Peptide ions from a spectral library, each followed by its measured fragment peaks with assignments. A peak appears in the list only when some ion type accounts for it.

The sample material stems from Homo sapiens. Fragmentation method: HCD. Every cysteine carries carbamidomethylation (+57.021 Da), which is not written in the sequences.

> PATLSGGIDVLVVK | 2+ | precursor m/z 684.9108
129.103 193 y(1)-18
130.087 85 y(1)-17
141.103 458 a(2)
147.113 210 y(1)
169.098 639 b(2)
171.150 223 internal-VV-28
173.093 81 internal-AT
187.145 195 internal-TL-28
197.129 27 internal-TL-18
199.144 123 internal-VV
201.124 65 internal-LS
215.140 61 internal-TL
228.171 76 y(2)-18
229.119 24 internal-ID
246.182 299 y(2)
252.135 441 b(3)-18
270.146 847 b(3)
345.251 180 y(3)
355.235 230 a(4)
365.220 348 b(4)-18
383.231 192 b(4)
427.254 34 internal-DVLV
442.270 24 a(5)
452.255 179 b(5)-18
458.336 179 y(4)
470.261 214 b(5)
509.275 88 b(6)-18
557.406 227 y(5)
566.298 70 b(7)-18
591.865 29 y(12)-18(2+)
672.434 127 y(6)
675.907 111 precursor-18(2+)
697.396 33 b(8)
785.520 83 y(7)
794.399 68 b(9)-18
812.421 77 b(9)
842.540 225 y(8)
899.560 687 y(9)
911.488 67 b(10)
968.575 28 y(10)-18
986.592 999 y(10)
1024.572 65 b(11)
1099.671 216 y(11)
1105.623 29 b(12)-18
1123.643 78 b(12)
1182.720 26 y(12)-18
1200.726 409 y(12)
1271.759 34 y(13)
How sure: firm, 99%

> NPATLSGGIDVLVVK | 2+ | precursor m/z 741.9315
129.103 104 y(1)-18
130.087 68 y(1)-17
141.103 18 internal-PA-28
147.113 180 y(1)
169.098 72 internal-PA
173.092 14 internal-AT
184.109 59 a(2)
195.077 290 b(2)-17
201.123 24 internal-LS
212.104 586 b(2)
213.160 19 internal-VL
215.139 15 internal-TL
246.182 216 y(2)
252.135 238 internal-PAT-18
265.131 287 b(3)-18
266.114 336 b(3)-17
270.146 88 internal-PAT
283.141 336 b(3)
328.187 17 internal-IDV
345.250 162 y(3)
366.179 549 b(4)-18
367.161 281 b(4)-17
383.231 24 internal-PATL
384.189 352 b(4)
458.336 153 y(4)
469.279 54 a(5)
479.263 479 b(5)-18
480.253 147 b(5)-17
497.273 132 b(5)
557.403 217 y(5)
566.294 111 b(6)-18
567.282 100 b(6)-17
584.303 153 b(6)
672.430 133 y(6)
698.355 28 b(8)
732.934 20 precursor-18(2+)
785.522 72 y(7)
794.409 20 b(9)-17
842.538 232 y(8)
899.559 707 y(9)
926.454 28 b(10)
986.592 999 y(10)
1099.678 402 y(11)
1138.603 18 b(12)
1200.727 473 y(12)
1271.751 49 y(13)
How sure: firm, 99%

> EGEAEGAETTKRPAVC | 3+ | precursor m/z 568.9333
133.043 103 imm(C(cam))
159.076 197 a(2)
169.061 428 b(2)-18
179.048 462 y(1)
187.071 282 b(2)
240.097 157 internal-GEA-18
258.108 349 internal-GEA
278.116 100 y(2)
298.103 501 b(3)-18
316.114 84 b(3)
369.139 233 b(4)-18
416.225 96 y(7)(2+)
446.206 138 y(4)
466.751 202 y(8)(2+)
531.274 219 y(9)(2+)
563.262 98 precursor-17(3+)
566.791 71 y(10)(2+)
567.293 99 y(10)(2+) M+1
586.294 94 y(11)-18(2+)
595.302 999 y(11)(2+)
602.313 179 y(5)
650.818 341 y(12)-18(2+)
659.825 480 y(12)(2+)
686.335 420 y(13)-18(2+)
695.345 594 y(13)(2+)
730.402 213 y(6)
814.413 114 y(7)-17
831.451 330 y(7)
932.500 461 y(8)
1061.531 133 y(9)
1189.591 81 y(11)
How sure: firm, 99%

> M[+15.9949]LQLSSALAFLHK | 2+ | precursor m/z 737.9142
110.072 272 imm(H)
120.082 226 imm(F)
129.103 335 y(1)-18
130.087 76 y(1)-17
147.114 255 y(1)
197.131 119 b(2)-64
201.125 62 internal-LS
214.158 60 internal-LQ-28
233.133 856 a(2)
242.152 215 internal-LQ
261.128 397 b(2)
266.162 53 y(2)-18
284.173 365 y(2)
325.191 203 b(3)-64
389.188 937 b(3)
397.260 185 y(3)
438.275 78 b(4)-64
502.273 83 b(4)
544.329 192 y(4)
598.850 102 y(11)-18(2+)
615.368 322 y(5)
728.450 91 y(6)
799.485 213 y(7)
886.518 355 y(8)
973.556 999 y(9)
1086.640 695 y(10)
1197.679 228 y(11)-17
1214.694 388 y(11)
How sure: firm, 99%

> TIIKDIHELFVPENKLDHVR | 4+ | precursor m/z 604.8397
120.081 99 imm(F)
175.119 255 y(1)
187.144 999 a(2)
215.139 231 b(2)
286.176 217 b(5)(2+)
341.145 59 internal-PEN
357.213 62 internal-IKD
366.176 66 internal-DIH
380.194 61 internal-IHE
384.230 56 y(6)(2+)
411.246 427 y(3)
441.251 113 y(7)(2+)
475.767 115 b(8)(2+)
526.273 200 y(4)
532.311 97 b(9)(2+)
545.292 60 y(9)-18(2+)
545.783 105 y(9)-17(2+)
554.298 506 y(9)(2+)
571.342 91 b(5)
578.310 71 y(14)(3+)
639.356 254 y(5)
697.044 147 y(17)(3+)
734.739 93 y(18)(3+)
767.452 66 y(6)
798.430 63 y(13)(2+)
881.498 104 y(7)
981.012 50 y(16)(2+)
1010.535 91 y(8)
1107.589 432 y(9)
How sure: firm, 99%